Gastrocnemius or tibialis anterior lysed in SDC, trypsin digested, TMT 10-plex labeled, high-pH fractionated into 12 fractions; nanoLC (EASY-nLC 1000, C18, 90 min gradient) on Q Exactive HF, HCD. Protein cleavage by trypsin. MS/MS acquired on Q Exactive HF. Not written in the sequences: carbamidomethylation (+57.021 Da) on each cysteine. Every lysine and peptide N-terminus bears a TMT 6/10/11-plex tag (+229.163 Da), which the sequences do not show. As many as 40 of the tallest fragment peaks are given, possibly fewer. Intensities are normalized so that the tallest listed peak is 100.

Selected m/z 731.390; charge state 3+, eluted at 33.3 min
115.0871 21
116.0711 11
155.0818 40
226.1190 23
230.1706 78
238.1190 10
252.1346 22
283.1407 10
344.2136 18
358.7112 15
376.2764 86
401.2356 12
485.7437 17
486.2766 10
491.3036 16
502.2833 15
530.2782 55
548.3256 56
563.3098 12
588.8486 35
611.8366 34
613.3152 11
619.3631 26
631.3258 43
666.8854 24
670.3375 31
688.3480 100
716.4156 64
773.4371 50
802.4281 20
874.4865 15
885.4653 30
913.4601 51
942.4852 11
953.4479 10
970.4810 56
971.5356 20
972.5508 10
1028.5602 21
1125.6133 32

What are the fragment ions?
ion	m/z
b5	688.3480
y1	376.2764
intact tag	230.1706
y5	716.4156
b8	970.4810
y3	548.3256
b3	530.2782
b7	913.4601
y6	773.4371
b4	631.3258
int(GP)	155.0818
y11^2	611.8366
y10	1125.6133
b5-H2O	670.3375
a7	885.4653
y4	619.3631
int(PQ)	226.1190
int(GPP)	252.1346
y9	1028.5602
y8	971.5356
b1	344.2136
y2	491.3036
a3	502.2833
y7	874.4865
y5^2	358.7112
b2	401.2356
y10^2	563.3098
a8	942.4852
b4-H2O	613.3152
y8^2	486.2766
int(GPQ)	283.1407
b8-NH3	953.4479

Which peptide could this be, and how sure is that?
#1 NGETGPQGPPGPTGPAGDK (confidence 90%)

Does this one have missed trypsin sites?
Count: 0.